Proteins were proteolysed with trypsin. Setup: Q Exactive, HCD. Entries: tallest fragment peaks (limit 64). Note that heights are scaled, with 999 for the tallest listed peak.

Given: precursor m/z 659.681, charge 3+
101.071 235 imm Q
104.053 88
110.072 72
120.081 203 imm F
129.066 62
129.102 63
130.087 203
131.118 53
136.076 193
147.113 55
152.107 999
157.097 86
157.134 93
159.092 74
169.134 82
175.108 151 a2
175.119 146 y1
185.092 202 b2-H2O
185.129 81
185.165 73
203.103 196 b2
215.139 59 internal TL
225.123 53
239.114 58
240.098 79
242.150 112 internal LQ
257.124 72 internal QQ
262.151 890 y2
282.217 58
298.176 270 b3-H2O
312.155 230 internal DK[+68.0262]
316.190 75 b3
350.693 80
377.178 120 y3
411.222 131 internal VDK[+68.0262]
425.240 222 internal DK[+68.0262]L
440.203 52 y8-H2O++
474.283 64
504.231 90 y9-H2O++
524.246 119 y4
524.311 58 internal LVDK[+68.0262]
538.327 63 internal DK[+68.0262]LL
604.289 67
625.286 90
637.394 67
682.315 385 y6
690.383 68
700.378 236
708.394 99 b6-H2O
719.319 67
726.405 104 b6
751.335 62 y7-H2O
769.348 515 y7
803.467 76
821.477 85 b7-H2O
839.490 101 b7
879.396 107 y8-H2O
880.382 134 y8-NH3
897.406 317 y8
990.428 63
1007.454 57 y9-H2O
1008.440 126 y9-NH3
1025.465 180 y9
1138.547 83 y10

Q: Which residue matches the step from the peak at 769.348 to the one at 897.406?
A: The step is 128.058; glutamine (Q) has residue mass 128.059 and matches it.

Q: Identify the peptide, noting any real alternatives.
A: TTLVDK[+68.0262]LLQQSGTFDSR
Estimated probability: 0.99

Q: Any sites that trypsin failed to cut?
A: None were missed.

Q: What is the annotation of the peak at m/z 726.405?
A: For m/z 726.405, the assignment is b6: the first 6 residues (TTLVDK), charge 1+.

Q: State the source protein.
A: Large ribosomal subunit assembly factor BipA (bipA, P0A3B3), residues 19 to 35.

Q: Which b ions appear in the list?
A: b2, b3, b6 and b7.